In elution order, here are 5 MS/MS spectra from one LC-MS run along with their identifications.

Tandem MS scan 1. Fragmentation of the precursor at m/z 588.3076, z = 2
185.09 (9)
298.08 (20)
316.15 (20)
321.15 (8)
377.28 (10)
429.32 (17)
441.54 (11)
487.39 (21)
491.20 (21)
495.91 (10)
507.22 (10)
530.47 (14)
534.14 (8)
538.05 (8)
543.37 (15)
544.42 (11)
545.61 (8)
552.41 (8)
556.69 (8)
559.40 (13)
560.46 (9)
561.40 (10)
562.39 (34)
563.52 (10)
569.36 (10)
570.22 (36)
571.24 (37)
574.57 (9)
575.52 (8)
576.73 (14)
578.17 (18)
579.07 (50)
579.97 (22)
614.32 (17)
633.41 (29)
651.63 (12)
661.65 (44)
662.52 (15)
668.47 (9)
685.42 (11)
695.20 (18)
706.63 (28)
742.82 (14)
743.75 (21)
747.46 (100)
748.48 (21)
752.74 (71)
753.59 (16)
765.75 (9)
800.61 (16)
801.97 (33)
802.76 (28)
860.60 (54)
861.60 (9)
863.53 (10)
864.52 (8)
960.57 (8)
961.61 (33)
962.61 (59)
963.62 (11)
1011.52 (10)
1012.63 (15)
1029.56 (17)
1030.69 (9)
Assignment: DSLLNAANMVK
ID confidence: 99%
Mods: none
Interpreted peaks:
185.09 (9) [b2-H2O]
298.08 (20) [unknown]
316.15 (20) [b3]
321.15 (8) [unknown]
377.28 (10) [y3]
429.32 (17) [b4]
441.54 (11) [unknown]
487.39 (21) [y9++]
491.20 (21) [y4]
495.91 (10) [unknown]
507.22 (10) [unknown]
530.47 (14) [unknown]
534.14 (8) [unknown]
538.05 (8) [unknown]
543.37 (15) [b5]
544.42 (11) [unknown]
545.61 (8) [unknown]
552.41 (8) [unknown]
556.69 (8) [unknown]
559.40 (13) [unknown]
560.46 (9) [unknown]
561.40 (10) [unknown]
562.39 (34) [y5]
563.52 (10) [y5 isotope]
569.36 (10) [unknown]
570.22 (36) [unknown]
571.24 (37) [unknown]
574.57 (9) [unknown]
575.52 (8) [unknown]
576.73 (14) [unknown]
578.17 (18) [unknown]
579.07 (50) [precursor-H2O++]
579.97 (22) [unknown]
614.32 (17) [b6]
633.41 (29) [y6]
651.63 (12) [unknown]
661.65 (44) [unknown]
662.52 (15) [unknown]
668.47 (9) [b7-NH3]
685.42 (11) [b7]
695.20 (18) [unknown]
706.63 (28) [unknown]
742.82 (14) [unknown]
743.75 (21) [unknown]
747.46 (100) [y7]
748.48 (21) [y7 isotope]
752.74 (71) [unknown]
753.59 (16) [unknown]
765.75 (9) [unknown]
800.61 (16) [unknown]
801.97 (33) [unknown]
802.76 (28) [unknown]
860.60 (54) [y8]
861.60 (9) [y8 isotope]
863.53 (10) [unknown]
864.52 (8) [unknown]
960.57 (8) [unknown]
961.61 (33) [unknown]
962.61 (59) [unknown]
963.62 (11) [unknown]
1011.52 (10) [b10-H2O]
1012.63 (15) [b10-NH3]
1029.56 (17) [b10]
1030.69 (9) [b10 isotope]

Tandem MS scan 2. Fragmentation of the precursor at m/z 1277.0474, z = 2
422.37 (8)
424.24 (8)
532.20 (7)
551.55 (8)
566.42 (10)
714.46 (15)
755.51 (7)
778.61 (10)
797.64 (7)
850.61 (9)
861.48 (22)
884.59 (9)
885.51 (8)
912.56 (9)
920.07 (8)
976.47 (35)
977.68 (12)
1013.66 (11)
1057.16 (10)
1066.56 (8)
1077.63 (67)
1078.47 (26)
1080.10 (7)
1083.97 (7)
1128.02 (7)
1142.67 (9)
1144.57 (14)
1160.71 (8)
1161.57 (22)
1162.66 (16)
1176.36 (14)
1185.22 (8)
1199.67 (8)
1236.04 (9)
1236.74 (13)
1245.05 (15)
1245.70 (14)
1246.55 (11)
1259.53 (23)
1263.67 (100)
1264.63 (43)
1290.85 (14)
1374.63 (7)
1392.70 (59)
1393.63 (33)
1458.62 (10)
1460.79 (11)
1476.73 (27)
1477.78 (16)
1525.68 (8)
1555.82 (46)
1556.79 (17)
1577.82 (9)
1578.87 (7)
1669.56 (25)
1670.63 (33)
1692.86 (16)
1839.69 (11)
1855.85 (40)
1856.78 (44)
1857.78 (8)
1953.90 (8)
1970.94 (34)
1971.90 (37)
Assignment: ANLAAAADGENYEWTDM(+15.99)YEGFAK
ID confidence: 99%
Mods: oxidation on M17
Interpreted peaks:
422.37 (8) [y4]
424.24 (8) [b5-NH3]
532.20 (7) [unknown]
551.55 (8) [y5]
566.42 (10) [b7-NH3]
714.46 (15) [y6]
755.51 (7) [b9]
778.61 (10) [y12++]
797.64 (7) [unknown]
850.61 (9) [unknown]
861.48 (22) [y7]
884.59 (9) [b10]
885.51 (8) [unknown]
912.56 (9) [unknown]
920.07 (8) [unknown]
976.47 (35) [y8]
977.68 (12) [unknown]
1013.66 (11) [unknown]
1057.16 (10) [y18++]
1066.56 (8) [unknown]
1077.63 (67) [y9]
1078.47 (26) [y9 isotope]
1080.10 (7) [unknown]
1083.97 (7) [unknown]
1128.02 (7) [y20++]
1142.67 (9) [unknown]
1144.57 (14) [b12-NH3]
1160.71 (8) [unknown]
1161.57 (22) [b12]
1162.66 (16) [b12 isotope]
1176.36 (14) [unknown]
1185.22 (8) [unknown]
1199.67 (8) [unknown]
1236.04 (9) [unknown]
1236.74 (13) [unknown]
1245.05 (15) [unknown]
1245.70 (14) [y10-H2O]
1246.55 (11) [y10-H2O isotope]
1259.53 (23) [unknown]
1263.67 (100) [y10]
1264.63 (43) [y10 isotope]
1290.85 (14) [unknown]
1374.63 (7) [y11-H2O]
1392.70 (59) [y11]
1393.63 (33) [y11 isotope]
1458.62 (10) [unknown]
1460.79 (11) [unknown]
1476.73 (27) [b14]
1477.78 (16) [b14 isotope]
1525.68 (8) [unknown]
1555.82 (46) [y12]
1556.79 (17) [y12 isotope]
1577.82 (9) [b15]
1578.87 (7) [b15 isotope]
1669.56 (25) [unknown]
1670.63 (33) [unknown]
1692.86 (16) [b16]
1839.69 (11) [unknown]
1855.85 (40) [y15]
1856.78 (44) [y15 isotope]
1857.78 (8) [unknown]
1953.90 (8) [y16-NH3]
1970.94 (34) [y16]
1971.90 (37) [y16 isotope]

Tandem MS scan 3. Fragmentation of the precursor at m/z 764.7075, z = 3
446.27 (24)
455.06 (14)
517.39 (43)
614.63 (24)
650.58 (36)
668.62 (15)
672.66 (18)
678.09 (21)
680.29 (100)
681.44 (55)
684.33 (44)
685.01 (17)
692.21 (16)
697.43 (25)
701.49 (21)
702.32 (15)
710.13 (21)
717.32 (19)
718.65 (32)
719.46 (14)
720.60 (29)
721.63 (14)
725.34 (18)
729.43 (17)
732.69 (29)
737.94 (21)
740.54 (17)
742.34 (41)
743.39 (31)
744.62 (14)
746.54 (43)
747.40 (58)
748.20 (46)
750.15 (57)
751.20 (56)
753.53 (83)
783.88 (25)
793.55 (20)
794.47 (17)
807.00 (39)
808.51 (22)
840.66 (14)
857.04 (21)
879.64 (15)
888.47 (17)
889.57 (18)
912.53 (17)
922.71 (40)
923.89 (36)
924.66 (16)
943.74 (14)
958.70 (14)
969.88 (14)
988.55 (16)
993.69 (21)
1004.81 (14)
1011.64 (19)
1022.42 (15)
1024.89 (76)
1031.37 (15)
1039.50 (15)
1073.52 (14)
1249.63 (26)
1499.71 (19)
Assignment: LNVTGEIEGNSNAAEIYAEAAR
ID confidence: 90%
Mods: none
Interpreted peaks:
446.27 (24) [y4]
455.06 (14) [unknown]
517.39 (43) [y5]
614.63 (24) [unknown]
650.58 (36) [b13++]
668.62 (15) [unknown]
672.66 (18) [unknown]
678.09 (21) [unknown]
680.29 (100) [y6]
681.44 (55) [y6 isotope]
684.33 (44) [unknown]
685.01 (17) [unknown]
692.21 (16) [unknown]
697.43 (25) [unknown]
701.49 (21) [unknown]
702.32 (15) [unknown]
710.13 (21) [unknown]
717.32 (19) [unknown]
718.65 (32) [y14++]
719.46 (14) [unknown]
720.60 (29) [unknown]
721.63 (14) [unknown]
725.34 (18) [unknown]
729.43 (17) [unknown]
732.69 (29) [unknown]
737.94 (21) [unknown]
740.54 (17) [unknown]
742.34 (41) [unknown]
743.39 (31) [unknown]
744.62 (14) [unknown]
746.54 (43) [unknown]
747.40 (58) [unknown]
748.20 (46) [unknown]
750.15 (57) [b15++]
751.20 (56) [unknown]
753.53 (83) [unknown]
783.88 (25) [unknown]
793.55 (20) [y7]
794.47 (17) [unknown]
807.00 (39) [b16++]
808.51 (22) [unknown]
840.66 (14) [unknown]
857.04 (21) [unknown]
879.64 (15) [b17-H2O++]
888.47 (17) [b17++]
889.57 (18) [unknown]
912.53 (17) [unknown]
922.71 (40) [y8]
923.89 (36) [unknown]
924.66 (16) [unknown]
943.74 (14) [unknown]
958.70 (14) [unknown]
969.88 (14) [unknown]
988.55 (16) [b19++]
993.69 (21) [y9]
1004.81 (14) [unknown]
1011.64 (19) [unknown]
1022.42 (15) [unknown]
1024.89 (76) [unknown]
1031.37 (15) [unknown]
1039.50 (15) [unknown]
1073.52 (14) [unknown]
1249.63 (26) [unknown]
1499.71 (19) [b15]

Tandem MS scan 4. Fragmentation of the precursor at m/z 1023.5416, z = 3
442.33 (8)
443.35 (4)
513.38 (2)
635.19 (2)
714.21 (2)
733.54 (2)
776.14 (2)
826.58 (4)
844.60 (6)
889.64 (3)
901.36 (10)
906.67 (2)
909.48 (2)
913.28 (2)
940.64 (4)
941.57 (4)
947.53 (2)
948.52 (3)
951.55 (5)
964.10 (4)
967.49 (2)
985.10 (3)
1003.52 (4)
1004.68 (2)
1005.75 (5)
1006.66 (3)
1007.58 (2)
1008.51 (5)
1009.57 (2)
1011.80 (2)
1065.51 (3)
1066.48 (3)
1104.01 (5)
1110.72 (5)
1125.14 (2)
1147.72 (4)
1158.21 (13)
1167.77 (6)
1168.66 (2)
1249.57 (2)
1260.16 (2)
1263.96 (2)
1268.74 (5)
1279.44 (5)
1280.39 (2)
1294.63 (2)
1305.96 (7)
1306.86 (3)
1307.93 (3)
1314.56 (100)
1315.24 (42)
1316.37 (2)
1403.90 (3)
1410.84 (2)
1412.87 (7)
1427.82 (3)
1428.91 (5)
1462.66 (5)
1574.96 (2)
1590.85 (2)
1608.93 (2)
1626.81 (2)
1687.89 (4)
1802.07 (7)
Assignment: LGVVNTGDPM(+15.99)QADIFLITGGINAQNAPVVK
ID confidence: 90%
Mods: oxidation on M10
Interpreted peaks:
442.33 (8) [y4]
443.35 (4) [unknown]
513.38 (2) [y5]
635.19 (2) [unknown]
714.21 (2) [unknown]
733.54 (2) [unknown]
776.14 (2) [unknown]
826.58 (4) [y8]
844.60 (6) [b16++]
889.64 (3) [unknown]
901.36 (10) [b17++]
906.67 (2) [unknown]
909.48 (2) [unknown]
913.28 (2) [unknown]
940.64 (4) [y9]
941.57 (4) [unknown]
947.53 (2) [unknown]
948.52 (3) [unknown]
951.55 (5) [b18++]
964.10 (4) [unknown]
967.49 (2) [unknown]
985.10 (3) [unknown]
1003.52 (4) [unknown]
1004.68 (2) [unknown]
1005.75 (5) [unknown]
1006.66 (3) [unknown]
1007.58 (2) [unknown]
1008.51 (5) [unknown]
1009.57 (2) [unknown]
1011.80 (2) [unknown]
1065.51 (3) [unknown]
1066.48 (3) [unknown]
1104.01 (5) [unknown]
1110.72 (5) [y11]
1125.14 (2) [unknown]
1147.72 (4) [unknown]
1158.21 (13) [unknown]
1167.77 (6) [y12]
1168.66 (2) [y12 isotope]
1249.57 (2) [unknown]
1260.16 (2) [unknown]
1263.96 (2) [unknown]
1268.74 (5) [y13]
1279.44 (5) [unknown]
1280.39 (2) [unknown]
1294.63 (2) [unknown]
1305.96 (7) [unknown]
1306.86 (3) [unknown]
1307.93 (3) [unknown]
1314.56 (100) [b26++ or b13]
1315.24 (42) [unknown]
1316.37 (2) [unknown]
1403.90 (3) [unknown]
1410.84 (2) [unknown]
1412.87 (7) [unknown]
1427.82 (3) [b14]
1428.91 (5) [unknown]
1462.66 (5) [unknown]
1574.96 (2) [b15]
1590.85 (2) [unknown]
1608.93 (2) [unknown]
1626.81 (2) [unknown]
1687.89 (4) [b16]
1802.07 (7) [unknown]

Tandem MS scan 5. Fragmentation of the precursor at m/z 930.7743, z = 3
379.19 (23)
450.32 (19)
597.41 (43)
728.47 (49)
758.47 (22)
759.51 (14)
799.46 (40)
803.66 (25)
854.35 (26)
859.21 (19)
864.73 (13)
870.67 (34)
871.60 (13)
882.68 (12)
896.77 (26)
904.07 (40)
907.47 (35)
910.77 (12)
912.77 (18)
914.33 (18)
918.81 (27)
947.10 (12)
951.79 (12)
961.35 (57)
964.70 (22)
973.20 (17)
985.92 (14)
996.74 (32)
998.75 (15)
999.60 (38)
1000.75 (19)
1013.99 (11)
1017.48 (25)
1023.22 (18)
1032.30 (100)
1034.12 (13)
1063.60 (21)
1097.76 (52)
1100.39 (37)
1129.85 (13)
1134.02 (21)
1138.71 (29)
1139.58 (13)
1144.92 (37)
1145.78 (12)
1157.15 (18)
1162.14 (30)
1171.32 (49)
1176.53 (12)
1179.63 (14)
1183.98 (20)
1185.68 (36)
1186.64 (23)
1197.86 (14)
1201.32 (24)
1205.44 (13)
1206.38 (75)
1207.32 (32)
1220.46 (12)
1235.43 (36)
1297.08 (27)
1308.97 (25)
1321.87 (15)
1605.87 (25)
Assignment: TYTLLGDGEIEEGQVWEAAMFAGFR
ID confidence: 99%
Mods: none
Interpreted peaks:
379.19 (23) [y3]
450.32 (19) [y4]
597.41 (43) [y5]
728.47 (49) [y6]
758.47 (22) [unknown]
759.51 (14) [unknown]
799.46 (40) [y7]
803.66 (25) [b15++]
854.35 (26) [unknown]
859.21 (19) [unknown]
864.73 (13) [y15++]
870.67 (34) [y8]
871.60 (13) [y8 isotope]
882.68 (12) [unknown]
896.77 (26) [b16++]
904.07 (40) [unknown]
907.47 (35) [unknown]
910.77 (12) [unknown]
912.77 (18) [unknown]
914.33 (18) [unknown]
918.81 (27) [unknown]
947.10 (12) [unknown]
951.79 (12) [unknown]
961.35 (57) [b17++]
964.70 (22) [unknown]
973.20 (17) [unknown]
985.92 (14) [y17++]
996.74 (32) [b18++]
998.75 (15) [unknown]
999.60 (38) [y9]
1000.75 (19) [y9 isotope]
1013.99 (11) [y18++]
1017.48 (25) [unknown]
1023.22 (18) [b19-H2O++]
1032.30 (100) [b19++]
1034.12 (13) [unknown]
1063.60 (21) [b10]
1097.76 (52) [b20++]
1100.39 (37) [y20++]
1129.85 (13) [unknown]
1134.02 (21) [unknown]
1138.71 (29) [unknown]
1139.58 (13) [unknown]
1144.92 (37) [unknown]
1145.78 (12) [unknown]
1157.15 (18) [unknown]
1162.14 (30) [b21-H2O++]
1171.32 (49) [b21++]
1176.53 (12) [unknown]
1179.63 (14) [unknown]
1183.98 (20) [unknown]
1185.68 (36) [y10]
1186.64 (23) [y10 isotope]
1197.86 (14) [b22-H2O++]
1201.32 (24) [unknown]
1205.44 (13) [unknown]
1206.38 (75) [b22++]
1207.32 (32) [unknown]
1220.46 (12) [unknown]
1235.43 (36) [b23++]
1297.08 (27) [unknown]
1308.97 (25) [b24++]
1321.87 (15) [unknown]
1605.87 (25) [b15]

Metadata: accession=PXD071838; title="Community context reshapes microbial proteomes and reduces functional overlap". Seven gut bacterial species were grown in YCFA medium with wheat straw fiber or fructose as single cultures, pairwise cultures and four-member consortia to test how community partners reshape each species' proteome. Cell pellets and culture supernatants were profiled by GeLC-MS/MS or fractionated shotgun proteomics. Proteolytic enzyme: trypsin. Which fragmentation method? CID. The fragment scans are low resolution (about ±0.5 m/z).